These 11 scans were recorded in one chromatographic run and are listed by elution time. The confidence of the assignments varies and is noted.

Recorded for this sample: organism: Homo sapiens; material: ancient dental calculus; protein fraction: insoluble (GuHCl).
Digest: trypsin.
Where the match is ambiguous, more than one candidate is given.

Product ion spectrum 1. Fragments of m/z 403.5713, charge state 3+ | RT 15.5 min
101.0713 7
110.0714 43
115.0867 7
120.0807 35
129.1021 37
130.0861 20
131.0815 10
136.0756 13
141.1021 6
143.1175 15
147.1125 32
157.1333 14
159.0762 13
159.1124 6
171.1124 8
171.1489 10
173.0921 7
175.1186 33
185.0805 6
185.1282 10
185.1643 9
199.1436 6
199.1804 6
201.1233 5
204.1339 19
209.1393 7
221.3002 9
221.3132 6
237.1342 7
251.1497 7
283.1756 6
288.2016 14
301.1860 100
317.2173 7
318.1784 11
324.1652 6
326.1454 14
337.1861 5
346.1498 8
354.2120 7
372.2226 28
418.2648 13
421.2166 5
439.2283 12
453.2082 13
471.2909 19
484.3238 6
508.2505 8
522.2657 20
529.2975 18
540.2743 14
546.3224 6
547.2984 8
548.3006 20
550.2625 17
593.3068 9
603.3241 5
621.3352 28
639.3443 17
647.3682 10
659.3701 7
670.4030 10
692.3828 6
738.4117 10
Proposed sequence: TSHITVVVAPGK
ID confidence: secure
PTMs: none
Chemical formula: C54H93N15O16
Precursor neutral mass: 1207.692 Da
Fragment matches: {"301.1860": "y3", "110.0714": "imm H", "129.1021": "y1-18", "147.1125": "y1", "621.3352": "b6-18", "372.2226": "y4", "522.2657": "b5-18", "130.0861": "y1-17", "471.2909": "y5", "204.1339": "y2", "639.3443": "b6", "143.1175": "VA-28 internal", "326.1454": "b3", "540.2743": "b5", "439.2283": "b4", "171.1489": "VV-28 internal", "738.4117": "b7", "171.1124": "VA internal", "354.2120": "y4-18", "251.1497": "HI internal", "199.1436": "VV internal", "283.1756": "y3-18", "421.2166": "b4-18", "201.1233": "TV internal"}

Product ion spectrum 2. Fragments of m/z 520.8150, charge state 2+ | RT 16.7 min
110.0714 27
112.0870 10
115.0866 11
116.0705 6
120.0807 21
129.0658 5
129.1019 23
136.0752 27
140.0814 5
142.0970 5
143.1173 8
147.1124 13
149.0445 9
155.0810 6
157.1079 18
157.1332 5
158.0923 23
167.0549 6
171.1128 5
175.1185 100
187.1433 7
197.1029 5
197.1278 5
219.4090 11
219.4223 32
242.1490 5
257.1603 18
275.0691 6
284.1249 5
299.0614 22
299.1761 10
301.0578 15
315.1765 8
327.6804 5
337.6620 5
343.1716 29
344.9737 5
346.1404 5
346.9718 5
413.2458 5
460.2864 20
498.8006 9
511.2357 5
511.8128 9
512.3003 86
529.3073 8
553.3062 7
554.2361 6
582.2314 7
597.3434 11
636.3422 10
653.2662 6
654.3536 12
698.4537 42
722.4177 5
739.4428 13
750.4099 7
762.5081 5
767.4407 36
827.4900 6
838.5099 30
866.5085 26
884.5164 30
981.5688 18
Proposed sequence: unassigned
Precursor neutral mass: 1039.615 Da

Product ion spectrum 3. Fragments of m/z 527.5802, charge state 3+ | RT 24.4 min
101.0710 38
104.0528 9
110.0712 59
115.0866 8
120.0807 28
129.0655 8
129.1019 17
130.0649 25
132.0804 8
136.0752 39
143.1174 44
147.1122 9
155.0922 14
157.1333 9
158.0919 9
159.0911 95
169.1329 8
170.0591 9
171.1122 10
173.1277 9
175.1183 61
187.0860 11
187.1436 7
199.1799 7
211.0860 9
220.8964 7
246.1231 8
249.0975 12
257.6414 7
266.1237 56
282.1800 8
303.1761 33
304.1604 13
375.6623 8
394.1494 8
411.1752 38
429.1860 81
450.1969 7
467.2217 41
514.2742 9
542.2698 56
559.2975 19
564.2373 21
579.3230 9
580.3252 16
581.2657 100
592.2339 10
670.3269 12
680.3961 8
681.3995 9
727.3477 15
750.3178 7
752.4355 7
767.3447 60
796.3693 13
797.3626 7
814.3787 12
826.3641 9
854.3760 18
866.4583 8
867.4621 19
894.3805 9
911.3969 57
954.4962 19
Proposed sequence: HQYLQGSWNYER
ID confidence: secure
PTMs: none
Chemical formula: C71H97N21O21
Precursor neutral mass: 1579.719 Da
Fragment matches: {"581.2657": "y4", "159.0911": "imm W", "429.1860": "b3", "175.1183": "y1", "767.3447": "y5", "110.0712": "imm H", "911.3969": "y7", "542.2698": "b4", "266.1237": "b2", "467.2217": "y3", "136.0752": "imm Y", "101.0710": "imm Q", "411.1752": "b3-18", "564.2373": "y4-17", "854.3760": "y6", "727.3477": "b6", "796.3693": "b7-18", "304.1604": "y2", "249.0975": "b2-17", "814.3787": "b7", "670.3269": "b5", "514.2742": "a4", "158.0919": "y1-17", "375.6623": "y5-17^2", "450.1969": "y3-17", "750.3178": "y5-17"}

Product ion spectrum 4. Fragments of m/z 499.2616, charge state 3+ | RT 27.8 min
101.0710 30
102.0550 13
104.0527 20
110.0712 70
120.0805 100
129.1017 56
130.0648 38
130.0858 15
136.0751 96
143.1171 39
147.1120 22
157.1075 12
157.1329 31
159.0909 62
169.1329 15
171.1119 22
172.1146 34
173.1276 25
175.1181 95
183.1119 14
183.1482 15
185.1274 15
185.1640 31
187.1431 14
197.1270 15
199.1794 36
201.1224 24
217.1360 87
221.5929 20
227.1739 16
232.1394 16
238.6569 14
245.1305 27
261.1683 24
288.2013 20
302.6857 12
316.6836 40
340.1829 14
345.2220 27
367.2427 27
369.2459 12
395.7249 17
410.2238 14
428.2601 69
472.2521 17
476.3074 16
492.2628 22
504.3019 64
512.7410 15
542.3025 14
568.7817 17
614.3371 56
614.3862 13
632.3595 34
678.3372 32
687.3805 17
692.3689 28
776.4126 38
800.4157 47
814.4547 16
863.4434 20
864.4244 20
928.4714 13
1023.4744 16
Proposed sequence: RPLHQWWM[Oxidation]GLR
ID confidence: secure
PTMs: oxidation on M8
Chemical formula: C69H102N22O14S
Precursor neutral mass: 1494.763 Da
Fragment matches: {"175.1181": "y1", "110.0712": "imm H", "428.2601": "y4-64", "504.3019": "b4", "159.0909": "imm W", "614.3371": "y5-64", "800.4157": "y6-64", "316.6836": "b5^2", "632.3595": "b5", "678.3372": "y5", "101.0710": "imm Q", "367.2427": "b3", "345.2220": "y3", "492.2628": "y4", "104.0527": "imm M", "288.2013": "y2", "476.3074": "a4", "928.4714": "y7-64", "157.1075": "y1-18"}

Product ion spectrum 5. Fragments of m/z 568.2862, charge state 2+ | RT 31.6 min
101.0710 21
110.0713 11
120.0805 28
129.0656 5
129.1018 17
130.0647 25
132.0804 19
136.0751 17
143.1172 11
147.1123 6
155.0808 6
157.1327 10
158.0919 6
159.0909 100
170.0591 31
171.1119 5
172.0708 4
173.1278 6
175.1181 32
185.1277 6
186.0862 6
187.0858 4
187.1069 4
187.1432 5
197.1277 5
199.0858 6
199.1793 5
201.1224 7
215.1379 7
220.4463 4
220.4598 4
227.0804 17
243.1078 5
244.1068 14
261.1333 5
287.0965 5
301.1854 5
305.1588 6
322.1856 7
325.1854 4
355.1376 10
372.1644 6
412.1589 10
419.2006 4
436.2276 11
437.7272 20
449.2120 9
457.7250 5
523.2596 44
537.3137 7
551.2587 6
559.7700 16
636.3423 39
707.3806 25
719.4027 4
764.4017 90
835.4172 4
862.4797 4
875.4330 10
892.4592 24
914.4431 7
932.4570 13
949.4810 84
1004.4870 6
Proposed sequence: WGQGALSNFR
ID confidence: secure
PTMs: none
Chemical formula: C51H74N16O14
Precursor neutral mass: 1134.558 Da
Fragment matches: {"159.0909": "imm W", "764.4017": "y7", "949.4810": "y9", "523.2596": "y4", "636.3423": "y5", "175.1181": "y1", "120.0805": "imm F", "707.3806": "y6", "892.4592": "y8", "101.0710": "imm Q", "437.7272": "y8-18^2", "559.7700": "p-17^2", "244.1068": "b2", "932.4570": "y9-17", "436.2276": "y3", "875.4330": "y8-17", "355.1376": "b3-17", "157.1327": "AL-28 internal", "412.1589": "b4-17", "322.1856": "y2", "201.1224": "LS internal", "305.1588": "y2-17", "186.0862": "GQ internal", "372.1644": "b3", "173.1278": "LS-28 internal", "158.0919": "y1-17", "185.1277": "AL internal", "243.1078": "GQG internal", "129.0656": "GA internal", "419.2006": "y3-17"}

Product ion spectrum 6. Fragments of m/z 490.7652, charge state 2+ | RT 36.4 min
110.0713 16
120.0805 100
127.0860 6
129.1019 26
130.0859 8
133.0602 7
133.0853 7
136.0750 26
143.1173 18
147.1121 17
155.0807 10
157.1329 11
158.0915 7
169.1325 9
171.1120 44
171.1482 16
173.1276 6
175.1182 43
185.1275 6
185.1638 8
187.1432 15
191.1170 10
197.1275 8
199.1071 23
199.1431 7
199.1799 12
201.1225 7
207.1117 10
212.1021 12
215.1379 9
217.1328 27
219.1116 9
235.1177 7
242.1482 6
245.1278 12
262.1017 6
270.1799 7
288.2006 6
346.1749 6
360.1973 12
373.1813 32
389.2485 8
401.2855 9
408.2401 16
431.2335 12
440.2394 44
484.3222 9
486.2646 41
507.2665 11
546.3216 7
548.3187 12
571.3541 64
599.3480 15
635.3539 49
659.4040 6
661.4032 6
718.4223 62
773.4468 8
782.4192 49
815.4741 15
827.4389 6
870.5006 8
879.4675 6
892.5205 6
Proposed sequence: TPFSM[Oxidation]LLR
ID confidence: secure
PTMs: oxidation on M5
Chemical formula: C44H73N11O12S
Precursor neutral mass: 979.516 Da
Fragment matches: {"120.0805": "imm F", "571.3541": "y5-64", "718.4223": "y6-64", "782.4192": "y6", "635.3539": "y5", "171.1120": "a2", "440.2394": "y7^2", "175.1182": "y1", "199.1071": "b2", "408.2401": "y7-64^2", "815.4741": "y7-64", "548.3187": "y4", "431.2335": "y7-18^2", "484.3222": "y4-64", "401.2855": "y3", "158.0915": "y1-17", "288.2006": "y2", "879.4675": "y7", "346.1749": "b3"}

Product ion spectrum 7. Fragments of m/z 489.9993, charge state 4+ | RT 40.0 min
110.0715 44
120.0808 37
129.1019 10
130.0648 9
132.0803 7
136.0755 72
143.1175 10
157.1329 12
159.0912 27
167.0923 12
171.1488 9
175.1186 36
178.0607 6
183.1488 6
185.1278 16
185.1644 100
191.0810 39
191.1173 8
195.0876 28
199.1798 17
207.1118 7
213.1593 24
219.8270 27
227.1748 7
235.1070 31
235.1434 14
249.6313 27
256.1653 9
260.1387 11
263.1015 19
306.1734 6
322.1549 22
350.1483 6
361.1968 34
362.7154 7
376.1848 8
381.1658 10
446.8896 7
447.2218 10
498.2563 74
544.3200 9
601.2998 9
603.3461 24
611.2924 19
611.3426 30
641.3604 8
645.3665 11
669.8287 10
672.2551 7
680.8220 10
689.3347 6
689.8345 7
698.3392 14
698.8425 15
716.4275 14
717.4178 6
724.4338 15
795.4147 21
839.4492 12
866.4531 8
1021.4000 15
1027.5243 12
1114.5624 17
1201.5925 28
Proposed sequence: LVYWGHSSSTDLLHWR
ID confidence: secure
PTMs: none
Chemical formula: C91H129N25O24
Precursor neutral mass: 1955.968 Da
Fragment matches: {"185.1644": "a2", "498.2563": "y3", "136.0755": "imm Y", "110.0715": "imm H", "175.1186": "y1", "361.1968": "y2", "611.3426": "y4", "195.0876": "GH internal", "1201.5925": "y10", "159.0912": "imm W", "249.6313": "y3^2", "213.1593": "b2", "322.1549": "YW-28 internal", "1114.5624": "y9", "199.1798": "LL-28 internal", "698.8425": "y12^2 M+1", "698.3392": "y12^2", "167.0923": "GH-28 internal", "839.4492": "y6", "1027.5243": "y8", "381.1658": "WGH internal", "447.2218": "y11^3 M+1", "669.8287": "y11^2", "601.2998": "y10^2", "362.7154": "y5^2", "689.8345": "y12-18^2 M+1", "227.1748": "LL internal", "446.8896": "y11^3", "306.1734": "y4^2", "350.1483": "YW internal", "689.3347": "y12-18^2"}

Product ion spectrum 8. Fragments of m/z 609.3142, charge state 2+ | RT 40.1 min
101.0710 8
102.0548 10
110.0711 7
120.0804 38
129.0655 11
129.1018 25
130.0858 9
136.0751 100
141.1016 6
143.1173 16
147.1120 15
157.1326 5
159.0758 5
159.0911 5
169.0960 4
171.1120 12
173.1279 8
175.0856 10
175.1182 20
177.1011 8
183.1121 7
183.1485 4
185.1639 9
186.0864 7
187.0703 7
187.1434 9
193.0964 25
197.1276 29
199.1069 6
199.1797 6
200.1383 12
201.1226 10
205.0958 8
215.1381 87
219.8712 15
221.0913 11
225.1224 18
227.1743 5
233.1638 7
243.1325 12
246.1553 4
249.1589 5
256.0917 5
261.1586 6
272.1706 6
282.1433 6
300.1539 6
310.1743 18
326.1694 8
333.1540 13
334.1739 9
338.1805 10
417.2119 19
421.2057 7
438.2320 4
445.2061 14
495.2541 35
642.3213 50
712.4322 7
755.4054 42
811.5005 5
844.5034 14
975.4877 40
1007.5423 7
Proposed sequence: EIGYLFGQYK
ID confidence: secure
PTMs: none
Chemical formula: C59H84N12O16
Precursor neutral mass: 1216.614 Da
Fragment matches: {"136.0751": "imm Y", "215.1381": "a2", "642.3213": "y5", "755.4054": "y6", "975.4877": "y8", "120.0804": "imm F", "495.2541": "y4", "193.0964": "GY-28 internal", "129.1018": "y1-18", "310.1743": "y2", "225.1224": "b2-18", "143.1173": "IG-28 internal", "147.1120": "y1", "445.2061": "b4-18", "333.1540": "FGQ internal", "171.1120": "IG internal", "243.1325": "b2", "221.0913": "GY internal", "102.0548": "a1", "334.1739": "IGY internal", "130.0858": "y1-17", "205.0958": "FG internal", "177.1011": "FG-28 internal", "101.0710": "imm Q", "233.1638": "LF-28 internal", "421.2057": "y3-17", "186.0864": "GQ internal", "300.1539": "b3", "261.1586": "LF internal", "282.1433": "b3-18", "438.2320": "y3"}

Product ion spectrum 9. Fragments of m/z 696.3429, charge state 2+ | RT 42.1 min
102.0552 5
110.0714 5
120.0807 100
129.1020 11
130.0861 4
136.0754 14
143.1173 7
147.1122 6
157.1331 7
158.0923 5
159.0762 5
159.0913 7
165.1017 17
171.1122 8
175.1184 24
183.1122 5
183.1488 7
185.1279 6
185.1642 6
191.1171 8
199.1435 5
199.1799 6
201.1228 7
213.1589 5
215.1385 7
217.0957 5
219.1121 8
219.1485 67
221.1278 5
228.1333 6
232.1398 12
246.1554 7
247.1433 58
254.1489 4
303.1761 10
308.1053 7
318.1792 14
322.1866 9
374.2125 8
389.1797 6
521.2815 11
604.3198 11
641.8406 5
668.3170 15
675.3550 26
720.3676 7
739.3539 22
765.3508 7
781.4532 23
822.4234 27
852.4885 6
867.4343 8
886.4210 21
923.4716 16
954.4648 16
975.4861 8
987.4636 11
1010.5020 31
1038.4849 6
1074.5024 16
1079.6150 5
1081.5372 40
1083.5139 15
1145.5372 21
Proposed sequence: VFASTFAM[Oxidation]FAAGR
ID confidence: secure
PTMs: oxidation on M8
Chemical formula: C64H94N16O17S
Precursor neutral mass: 1390.671 Da
Fragment matches: {"120.0807": "imm F", "219.1485": "a2", "247.1433": "b2", "1081.5372": "y11-64", "1010.5020": "y10-64", "822.4234": "y8-64", "675.3550": "y7-64", "175.1184": "y1", "739.3539": "y7", "886.4210": "y8", "1145.5372": "y11", "1074.5024": "y10", "954.4648": "b9-64", "923.4716": "y9-64", "668.3170": "y6", "318.1792": "b3", "232.1398": "y2", "604.3198": "y6-64", "521.2815": "y5", "987.4636": "y9", "303.1761": "y3", "191.1171": "FA-28 internal", "219.1121": "FA internal", "374.2125": "y4", "159.0762": "AS internal", "158.0923": "y1-17"}

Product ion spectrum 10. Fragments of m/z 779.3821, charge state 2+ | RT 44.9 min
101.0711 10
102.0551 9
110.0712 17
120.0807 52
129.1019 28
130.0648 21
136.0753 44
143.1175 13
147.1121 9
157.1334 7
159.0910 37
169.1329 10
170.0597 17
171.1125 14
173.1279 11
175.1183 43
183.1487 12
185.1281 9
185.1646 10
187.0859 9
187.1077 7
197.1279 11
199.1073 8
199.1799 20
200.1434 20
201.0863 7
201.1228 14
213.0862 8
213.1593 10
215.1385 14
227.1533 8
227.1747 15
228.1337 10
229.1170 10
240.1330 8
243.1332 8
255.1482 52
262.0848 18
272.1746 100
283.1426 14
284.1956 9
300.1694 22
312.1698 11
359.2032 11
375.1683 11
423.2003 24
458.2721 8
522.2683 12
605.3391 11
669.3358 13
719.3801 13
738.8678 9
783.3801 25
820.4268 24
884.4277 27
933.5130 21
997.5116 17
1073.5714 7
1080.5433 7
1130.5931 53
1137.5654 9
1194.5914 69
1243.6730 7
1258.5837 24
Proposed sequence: WLGGM[Oxidation]LTNFVTM[Oxidation]R
ID confidence: secure
PTMs: oxidation on M5 and oxidation on M12
Chemical formula: C69H108N18O19S2
Precursor neutral mass: 1556.750 Da
Fragment matches: {"272.1746": "a2", "1194.5914": "y11-64", "120.0807": "imm F", "175.1183": "y1", "159.0910": "imm W", "884.4277": "y7", "783.3801": "y6", "1258.5837": "y11", "820.4268": "y7-64", "423.2003": "y3", "300.1694": "b2", "933.5130": "y8-64", "262.0848": "GGM[Oxidation] internal", "997.5116": "y8", "719.3801": "y6-64", "669.3358": "y5", "522.2683": "y4", "359.2032": "y3-64", "605.3391": "y5-64", "375.1683": "LGGM[Oxidation] internal", "228.1337": "LGG internal", "1137.5654": "y10-64", "458.2721": "y4-64", "1080.5433": "y9-64"}

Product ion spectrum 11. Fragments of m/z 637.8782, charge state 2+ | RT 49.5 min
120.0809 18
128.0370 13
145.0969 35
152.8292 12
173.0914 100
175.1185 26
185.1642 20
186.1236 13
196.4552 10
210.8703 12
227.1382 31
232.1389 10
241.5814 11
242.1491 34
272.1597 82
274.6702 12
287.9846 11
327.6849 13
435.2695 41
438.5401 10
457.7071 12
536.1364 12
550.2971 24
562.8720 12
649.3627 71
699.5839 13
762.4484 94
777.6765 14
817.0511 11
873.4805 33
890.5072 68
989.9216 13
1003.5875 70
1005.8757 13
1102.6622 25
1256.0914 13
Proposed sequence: TAVLQIVDLFR
ID confidence: secure
PTMs: none
Chemical formula: C59H99N15O16
Precursor neutral mass: 1273.742 Da
Fragment matches: {"173.0914": "b2", "762.4484": "y6", "272.1597": "b3", "649.3627": "y5", "1003.5875": "y8", "890.5072": "y7", "435.2695": "y3", "145.0969": "a2", "242.1491": "LQ internal", "873.4805": "y7-17", "175.1185": "y1", "1102.6622": "y9", "550.2971": "y4", "120.0809": "imm F"}